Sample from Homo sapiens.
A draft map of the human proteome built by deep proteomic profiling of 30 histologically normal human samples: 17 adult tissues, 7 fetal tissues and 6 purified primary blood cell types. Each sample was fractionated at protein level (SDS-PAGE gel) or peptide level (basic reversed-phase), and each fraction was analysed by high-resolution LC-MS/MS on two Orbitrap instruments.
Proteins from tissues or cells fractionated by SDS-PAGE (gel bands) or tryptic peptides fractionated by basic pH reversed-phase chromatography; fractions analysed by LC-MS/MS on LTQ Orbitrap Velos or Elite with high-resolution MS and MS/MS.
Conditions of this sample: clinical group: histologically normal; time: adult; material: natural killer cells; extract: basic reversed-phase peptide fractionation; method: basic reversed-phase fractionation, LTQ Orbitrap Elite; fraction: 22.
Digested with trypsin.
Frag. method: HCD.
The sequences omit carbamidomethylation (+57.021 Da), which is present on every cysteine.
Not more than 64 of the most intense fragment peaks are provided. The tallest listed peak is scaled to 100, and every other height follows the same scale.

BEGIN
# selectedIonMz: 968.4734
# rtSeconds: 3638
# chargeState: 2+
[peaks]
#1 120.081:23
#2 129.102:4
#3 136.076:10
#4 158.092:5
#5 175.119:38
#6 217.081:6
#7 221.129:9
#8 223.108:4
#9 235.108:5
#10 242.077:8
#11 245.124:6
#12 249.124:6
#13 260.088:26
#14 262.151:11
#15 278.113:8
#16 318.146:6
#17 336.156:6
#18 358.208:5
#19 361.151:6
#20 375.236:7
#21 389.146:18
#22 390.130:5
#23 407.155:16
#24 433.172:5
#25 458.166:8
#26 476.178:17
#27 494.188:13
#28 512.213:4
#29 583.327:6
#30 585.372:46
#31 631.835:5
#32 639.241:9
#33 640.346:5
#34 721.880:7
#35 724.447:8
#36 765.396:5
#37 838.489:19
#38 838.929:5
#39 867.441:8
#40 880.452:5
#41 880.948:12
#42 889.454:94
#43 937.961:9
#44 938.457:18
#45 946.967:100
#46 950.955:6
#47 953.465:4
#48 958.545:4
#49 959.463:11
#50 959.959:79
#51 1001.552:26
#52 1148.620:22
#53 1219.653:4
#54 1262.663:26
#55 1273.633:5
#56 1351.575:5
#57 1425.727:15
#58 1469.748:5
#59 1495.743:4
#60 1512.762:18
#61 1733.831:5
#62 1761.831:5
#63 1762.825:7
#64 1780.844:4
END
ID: (+43.01)-DTFSYNFYNRPILSR
Confidence: 99%
PTMs: carbamylation on the N-terminus
Elemental formula: C88H126N24O26
Precursor error: +2.4 ppm
Matched intensity: 77%
Cleavages seen: 10 of 14
Observed mass: 1934.932 Da
Order taken from the database: F7-R10, P11-I12
Ion assignments:
ion	m/z
immonium F	120.081
immonium Y	136.076
y1-NH3	158.092
y1	175.119
internal TF-CO	221.129
internal FS	235.108
b2-H2O	242.077
y2-NH3	245.124
internal TF	249.124
b2	260.088
y2	262.151
internal YN	278.113
internal TFS-H2O	318.146
internal TFS	336.156
y3-NH3	358.208
y3	375.236
b3-H2O	389.146
b3	407.155
b4-H2O	476.178
b4	494.188
internal FSYN	512.213
y9²⁺	583.327
y5	585.372
y10-NH3²⁺	631.835
b5-H2O	639.241
y10²⁺	640.346
y11²⁺	721.880
y6-NH3	724.447
y12²⁺	765.396
y7-NH3	838.489
y13²⁺	838.929
y14-H2O²⁺	880.452
y14-NH3²⁺	880.948
y14²⁺	889.454
prec-H2O²⁺	959.463
prec-NH3²⁺	959.959
y8-NH3	1001.552
y9-NH3	1148.620
y10-NH3	1262.663
b10	1351.575
y11-NH3	1425.727
y12-NH3	1512.762
a14	1733.831
b14	1761.831
b14+i	1762.825